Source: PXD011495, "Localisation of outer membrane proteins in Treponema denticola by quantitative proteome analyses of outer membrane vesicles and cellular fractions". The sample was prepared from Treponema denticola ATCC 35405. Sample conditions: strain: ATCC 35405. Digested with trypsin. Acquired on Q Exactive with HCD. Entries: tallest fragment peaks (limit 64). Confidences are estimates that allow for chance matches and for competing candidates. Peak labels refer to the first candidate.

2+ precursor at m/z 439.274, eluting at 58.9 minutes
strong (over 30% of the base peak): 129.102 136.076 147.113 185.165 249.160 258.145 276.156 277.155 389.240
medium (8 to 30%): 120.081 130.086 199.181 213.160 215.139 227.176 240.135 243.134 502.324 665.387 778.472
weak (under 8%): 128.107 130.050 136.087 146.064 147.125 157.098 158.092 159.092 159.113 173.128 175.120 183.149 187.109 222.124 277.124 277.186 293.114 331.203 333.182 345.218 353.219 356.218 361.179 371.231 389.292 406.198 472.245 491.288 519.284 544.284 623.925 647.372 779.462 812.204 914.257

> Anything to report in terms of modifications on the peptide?
No, none to report.

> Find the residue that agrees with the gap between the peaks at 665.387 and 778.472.
The interval measures 113.085 and matches leucine or isoleucine (L/I), residue mass 113.084.

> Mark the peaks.
y1 +K: 147.113
y2 +E: 276.156
y3 +L: 389.240
y4 +I: 502.324
y5 +Y: 665.387
y6 +L: 778.472
b2 +VL: 213.160
y1-H2O: 129.102
y1-NH3: 130.086
y2-H2O: 258.145
y3-H2O: 371.231
y5-H2O: 647.372
a2: 185.165
IL-CO internal: 199.181
LE-CO internal: 215.139
IL internal: 227.176
LE internal: 243.134
LY-CO internal: 249.160
LY internal: 277.155
ILE internal: 356.218
YILE internal: 519.284
imm(Y): 136.076

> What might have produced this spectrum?
#1 VLYILEK: 99%